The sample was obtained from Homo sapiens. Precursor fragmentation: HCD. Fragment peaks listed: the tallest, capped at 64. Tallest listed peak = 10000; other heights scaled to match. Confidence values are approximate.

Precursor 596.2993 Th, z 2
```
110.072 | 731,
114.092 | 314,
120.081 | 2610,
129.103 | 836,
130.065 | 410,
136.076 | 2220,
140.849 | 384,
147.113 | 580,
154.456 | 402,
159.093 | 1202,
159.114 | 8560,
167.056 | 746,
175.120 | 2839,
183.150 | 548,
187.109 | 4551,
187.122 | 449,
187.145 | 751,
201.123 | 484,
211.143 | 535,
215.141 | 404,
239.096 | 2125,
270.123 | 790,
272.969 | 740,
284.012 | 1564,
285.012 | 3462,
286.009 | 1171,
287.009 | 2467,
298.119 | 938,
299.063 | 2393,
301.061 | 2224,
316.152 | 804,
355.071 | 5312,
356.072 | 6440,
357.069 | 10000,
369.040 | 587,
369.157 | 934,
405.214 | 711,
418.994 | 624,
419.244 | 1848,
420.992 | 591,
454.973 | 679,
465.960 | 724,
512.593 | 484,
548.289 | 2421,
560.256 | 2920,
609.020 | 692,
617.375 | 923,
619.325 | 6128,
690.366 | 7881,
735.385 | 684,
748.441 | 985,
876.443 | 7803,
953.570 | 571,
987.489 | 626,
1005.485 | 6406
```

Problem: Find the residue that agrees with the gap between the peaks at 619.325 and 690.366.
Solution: They sit 71.041 apart, and that matches alanine (A) (residue mass 71.037).

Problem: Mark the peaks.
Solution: 175.120: y1 | 419.244: y3 | 548.289: y4 | 619.325: y5 | 690.366: y6 | 876.443: y7 | 1005.485: y8 | 187.109: b2 | 316.152: b3 | 159.114: a2 | 159.093: W immonium

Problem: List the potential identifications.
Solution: SVEWAAELMR (very strong, 99%)

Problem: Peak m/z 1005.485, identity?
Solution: Ion y8 is the peak at m/z 1005.485: the last 8 residues (EWAAELMR), charge 1+.